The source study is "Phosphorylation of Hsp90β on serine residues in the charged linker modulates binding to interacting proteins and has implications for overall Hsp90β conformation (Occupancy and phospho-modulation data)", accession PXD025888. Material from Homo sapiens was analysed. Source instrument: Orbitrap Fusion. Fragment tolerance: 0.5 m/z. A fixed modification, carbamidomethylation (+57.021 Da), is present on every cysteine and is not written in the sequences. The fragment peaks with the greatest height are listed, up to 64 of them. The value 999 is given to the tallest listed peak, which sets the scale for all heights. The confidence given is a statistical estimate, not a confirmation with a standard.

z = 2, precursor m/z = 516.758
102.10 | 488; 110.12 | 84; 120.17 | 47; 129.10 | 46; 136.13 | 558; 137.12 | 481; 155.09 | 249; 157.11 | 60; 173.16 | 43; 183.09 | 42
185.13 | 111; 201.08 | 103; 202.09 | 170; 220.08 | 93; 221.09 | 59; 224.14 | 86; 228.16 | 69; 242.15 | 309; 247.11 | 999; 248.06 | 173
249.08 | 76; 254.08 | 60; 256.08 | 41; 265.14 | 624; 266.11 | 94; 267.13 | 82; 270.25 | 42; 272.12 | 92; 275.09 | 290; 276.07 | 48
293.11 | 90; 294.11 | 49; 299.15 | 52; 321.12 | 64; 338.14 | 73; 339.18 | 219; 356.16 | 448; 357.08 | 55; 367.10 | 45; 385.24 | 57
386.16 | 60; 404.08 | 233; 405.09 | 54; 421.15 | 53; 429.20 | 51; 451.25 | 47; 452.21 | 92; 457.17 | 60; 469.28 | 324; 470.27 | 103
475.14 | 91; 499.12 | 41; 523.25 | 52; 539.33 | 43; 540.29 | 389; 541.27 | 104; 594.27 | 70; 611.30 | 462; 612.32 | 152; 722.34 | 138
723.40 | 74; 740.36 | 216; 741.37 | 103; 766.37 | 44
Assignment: EYEAALNSK[Label:13C(6)15N(2)]
Est. probability: 99%
Modifications: a heavy SILAC label on K9 | Molecular formula: C38[13C]6H69N9[15N]2O17 | Monoisotopic mass: 1031.5015 Da | Protein's organism: Homo sapiens | Order taken from the database: E1-Y2
Ions assigned: y1 at 155.09, y2 at 242.15, y3 at 356.16, y4 at 469.28, y5 at 540.29, y6 at 611.30, y7 at 740.36, b2 at 293.11, y2-H2O at 224.14, y3-H2O at 338.14, y3-NH3 at 339.18, y4-H2O at 451.25, y5-NH3 at 523.25, y6-NH3 at 594.27, y7-H2O at 722.34, b2-H2O at 275.09, b3-H2O at 404.08, b4-H2O at 475.14, a1 at 102.10, a2 at 265.14, y4-NH3 or y8++ at 452.21, imm. Y at 136.13, y3 M+1 at 357.08, y4 M+1 at 470.27, y5 M+1 at 541.27, y6 M+1 at 612.32, y7 M+1 at 741.37